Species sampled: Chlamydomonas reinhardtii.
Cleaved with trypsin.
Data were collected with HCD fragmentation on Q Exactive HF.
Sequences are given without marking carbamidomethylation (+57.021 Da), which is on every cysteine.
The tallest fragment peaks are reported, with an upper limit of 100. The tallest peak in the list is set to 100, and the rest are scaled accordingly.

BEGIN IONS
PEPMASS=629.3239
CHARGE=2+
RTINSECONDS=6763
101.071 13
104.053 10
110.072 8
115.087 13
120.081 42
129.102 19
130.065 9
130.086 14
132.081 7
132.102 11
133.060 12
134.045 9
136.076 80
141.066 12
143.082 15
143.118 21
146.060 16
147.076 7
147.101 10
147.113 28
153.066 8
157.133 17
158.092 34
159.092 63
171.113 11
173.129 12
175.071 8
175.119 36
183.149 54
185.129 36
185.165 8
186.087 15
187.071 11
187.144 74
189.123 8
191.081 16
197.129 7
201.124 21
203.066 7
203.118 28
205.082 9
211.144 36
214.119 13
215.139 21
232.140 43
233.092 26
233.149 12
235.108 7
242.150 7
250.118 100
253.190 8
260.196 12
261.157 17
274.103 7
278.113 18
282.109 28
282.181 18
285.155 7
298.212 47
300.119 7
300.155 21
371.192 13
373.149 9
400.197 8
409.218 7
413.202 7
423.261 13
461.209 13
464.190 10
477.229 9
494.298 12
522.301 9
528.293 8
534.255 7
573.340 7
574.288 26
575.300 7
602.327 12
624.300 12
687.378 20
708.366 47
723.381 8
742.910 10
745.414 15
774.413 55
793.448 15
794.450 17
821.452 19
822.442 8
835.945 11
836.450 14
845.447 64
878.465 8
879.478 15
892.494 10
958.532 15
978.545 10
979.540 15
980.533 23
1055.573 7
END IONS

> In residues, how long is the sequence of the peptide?
Residue count: 12.

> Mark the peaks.
y1-NH3 158.092, a2 175.071, y1 175.119, b2 203.066, y2 232.140, b3-H2O 282.109, int. PLA 282.181, b3 300.119, b4 413.202, y4 461.209, y10++ 528.293, y5 574.288, y6 687.378, y7 774.413, y8 845.447, y9 958.532

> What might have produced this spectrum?
  DSPLASLLNDGR	very high

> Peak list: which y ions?
y1, y2, y4, y5, y6, y7, y8, y9 and y10.

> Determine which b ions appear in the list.
b2, b3 and b4.

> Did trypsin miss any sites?
Missed cleavages: none.